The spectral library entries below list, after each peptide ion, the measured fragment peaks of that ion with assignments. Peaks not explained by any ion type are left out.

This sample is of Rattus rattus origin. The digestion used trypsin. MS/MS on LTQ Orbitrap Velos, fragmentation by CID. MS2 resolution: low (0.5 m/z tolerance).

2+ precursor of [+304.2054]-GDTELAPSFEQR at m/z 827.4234
303.35 21 y2
362.39 15 b1
477.38 92 b2
478.35 10 b2 iso1
560.35 6 b3-H2O
578.37 9 b3
666.15 8 y5
679.32 9 a4
689.25 13 b4-H2O
707.28 60 b4
708.31 12 b4 iso1
745.36 6 y6-H2O
746.30 14 y6-NH3
747.32 5 y6-NH3 iso1
763.25 100 y6
764.28 29 y6 iso1
792.29 22 a5
802.28 7 b5-H2O
834.21 24 y7
835.26 11 y7 iso1
873.28 9 b6-H2O
891.27 92 b6
892.26 28 b6 iso1
947.21 40 y8
948.23 16 y8 iso1
1177.34 55 y10
1292.70 14 y11
1293.87 6 y11 iso1
Match confidence: 99%

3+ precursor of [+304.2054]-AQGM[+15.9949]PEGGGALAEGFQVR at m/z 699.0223
274.25 13 y2
376.31 10 b1
402.28 23 y3
403.31 5 y3 iso1
460.41 5 y8^2
504.34 7 b2
549.30 33 y4
550.28 7 y4 iso1
579.87 11 b10-H2O^2
588.90 100 b10^2
606.34 80 y5
607.36 20 y5 iso1
636.45 6 b11-H2O^2
645.43 90 b11^2
708.39 45 b4
709.37 7 b4 iso1
735.41 61 y6
736.45 26 y6 iso1
745.56 45 b13^2
773.84 23 b14^2
806.44 73 y7
807.48 23 y7 iso1
847.59 25 b15^2
911.38 13 b16^2
919.53 16 y8
920.54 6 y8 iso1
934.46 8 b6
961.22 75 b17^2
1048.56 5 b8
1176.54 26 b10
1177.58 9 b10 iso1
1289.57 7 b11
Match confidence: 99%

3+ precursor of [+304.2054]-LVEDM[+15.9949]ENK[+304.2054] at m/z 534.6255
283.44 9 y2^2
418.46 100 b1
419.43 13 b1 iso1
421.47 12 y4^2
433.41 8 y1-H2O
451.44 78 y1
452.43 11 y1 iso1
454.97 12 b5^2
478.76 20 y5^2
489.47 14 a2
565.44 68 y2
566.45 17 y2 iso1
592.77 11 y7^2
646.49 42 b3
647.52 12 b3 iso1
676.46 5 y3-H2O
677.47 9 y3-NH3
694.47 28 y3
695.47 7 y3 iso1
761.53 23 b4
762.56 6 b4 iso1
908.58 14 b5
909.56 5 b5 iso1
1037.60 6 b6
Match confidence: 99%

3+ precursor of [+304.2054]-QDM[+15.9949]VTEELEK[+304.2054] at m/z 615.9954
347.42 4 y3^2
433.39 10 b1 or y1-H2O
448.67 11 b5^2
451.43 71 y1
452.45 10 y1 iso1
503.83 18 b6-H2O^2
512.82 10 b6^2
548.38 4 b2
562.41 15 y2-H2O
568.52 12 b7-H2O^2
577.25 67 b7^2
580.35 100 y2
581.30 18 y2 iso1
633.71 28 b8^2
693.35 16 y3
694.38 5 y3 iso1
698.22 17 b9^2 or y9-H2O^2
794.23 22 b4
795.21 6 b4 iso1
822.26 7 y4
823.32 3 y4 iso1
1266.59 3 b8
Match confidence: 99%